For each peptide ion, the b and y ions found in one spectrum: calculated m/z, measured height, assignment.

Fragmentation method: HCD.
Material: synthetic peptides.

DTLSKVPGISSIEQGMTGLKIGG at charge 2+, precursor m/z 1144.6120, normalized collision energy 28
330.166(5) b3
374.240(6) y4
417.198(16) b4
544.345(3) y6
545.293(21) b5
644.361(100) b6
822.935(5) y17++
833.455(3) y9
911.520(11) b9
936.517(4) y19++
957.996(3) b19++
961.514(5) y10
980.033(8) y20++
998.552(4) b10
1078.585(23) b21++
1087.099(13) y22++
1090.556(4) y11
1107.096(6) b22++
1377.704(6) y14

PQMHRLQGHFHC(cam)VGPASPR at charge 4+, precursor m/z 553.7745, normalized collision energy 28
175.119(17) y1
226.119(25) b2
255.139(6) b6+++
264.150(17) y5++
272.172(21) y2
422.205(17) y11+++
422.211(17) y8++
490.740(14) y9++
510.572(51) b12+++
527.294(32) y5
543.275(18) b9++
543.594(20) b13+++
562.602(16) b14+++
573.627(7) y15+++
584.315(100) y6
594.952(5) b15+++
616.809(8) b10++
619.313(24) y16+++
632.804(45) y11++
662.993(71) y17+++
683.383(30) y7
685.338(31) b11++
705.679(46) y18+++
843.399(31) b14++
843.414(31) y8

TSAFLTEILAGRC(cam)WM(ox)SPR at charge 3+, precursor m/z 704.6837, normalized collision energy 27
175.119(10) y1
189.087(17) b2
260.124(15) b3
407.193(9) b4
520.277(4) b5
533.240(9) y8++
568.758(12) y9++
625.300(13) y10++
681.842(17) y11++
710.866(2) b13++
746.363(20) y12++
796.887(100) y13++
853.429(76) y14++
863.451(2) b8
926.964(75) y15++
962.482(82) y16++
1005.998(10) y17++

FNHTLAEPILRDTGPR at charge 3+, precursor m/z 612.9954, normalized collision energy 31
175.119(3) y1
262.119(5) b2
329.193(1) y3
399.178(16) b3
407.730(1) y7++
430.241(35) y4
500.225(7) b4
512.799(40) y9++
545.268(1) y5
577.320(5) y10++
612.838(49) y11++
669.380(64) y12++
684.346(4) b6
704.373(4) b12++
719.904(100) y13++
788.434(32) y14++
813.389(2) b7
845.455(2) y15++

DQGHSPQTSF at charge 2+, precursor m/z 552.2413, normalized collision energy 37
166.086(100) y1
244.093(16) b2
253.118(60) y2
301.114(2) b3
311.633(5) b6++
354.166(3) y3
375.662(6) b7++
426.186(4) b8++
438.173(36) b4
525.205(79) b5
579.277(3) y5
622.258(9) b6
750.317(24) b7
851.364(4) b8
938.396(2) b9

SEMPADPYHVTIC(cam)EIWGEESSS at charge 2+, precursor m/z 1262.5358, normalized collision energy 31
193.082(25) y2
217.082(100) b2
280.114(14) y3
348.122(27) b3
409.157(19) y4
445.175(13) b4
538.199(8) y5
595.221(30) y6
631.239(15) b6
781.300(80) y7
815.847(30) b14++
872.389(12) b15++
894.384(10) y8
965.429(15) b16++
993.940(21) b17++
1028.414(40) b9
1127.483(57) b10
1228.530(55) b11
1341.614(48) b12
1501.645(25) b13
1630.688(71) b14
1743.772(91) b15
1929.851(21) b16

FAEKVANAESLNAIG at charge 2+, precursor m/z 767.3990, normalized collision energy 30
189.123(17) y2
219.113(15) b2
260.160(3) y3
348.155(10) b3
374.203(2) y4
416.222(3) b8++
476.250(9) b4
480.743(10) b9++
524.259(21) b10++
575.319(16) b5
580.801(4) b11++
637.822(20) b12++
646.356(18) b6
673.341(100) b13++
760.399(11) b7
831.436(12) b8
960.479(17) b9
1047.510(19) b10
1160.595(10) b11
1274.638(6) b12
1345.675(13) b13

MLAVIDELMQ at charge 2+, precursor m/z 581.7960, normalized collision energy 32
147.076(100) y1
245.132(11) b2
391.201(17) y3
772.391(41) b7
885.475(4) b8
1016.516(45) b9

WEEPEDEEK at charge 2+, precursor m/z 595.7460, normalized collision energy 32
147.113(28) y1
276.155(12) y2
316.129(49) b2
373.664(10) y6++
405.198(8) y3
445.172(16) b3
520.225(16) y4
649.268(7) y5
746.320(100) y6
875.363(53) y7
1004.405(30) y8

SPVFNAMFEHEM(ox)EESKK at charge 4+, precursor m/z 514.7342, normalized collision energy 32
147.113(30) y1
181.624(2) y3++
185.092(22) b2
275.208(5) y2
284.160(17) b3
345.159(2) y8+++
362.240(11) y3
431.229(12) b4
437.196(8) y10+++
480.876(4) y11+++
491.282(6) y4
517.235(35) y8++
545.272(25) b5
581.756(15) y9++
616.309(38) b6
620.325(5) y5
637.275(5) b16+++
655.290(100) y10++
720.810(34) y11++
747.349(6) b7
756.329(12) y12++
767.360(6) y6
813.350(11) y13++
886.885(4) y14++
896.403(7) y7
1033.462(6) y8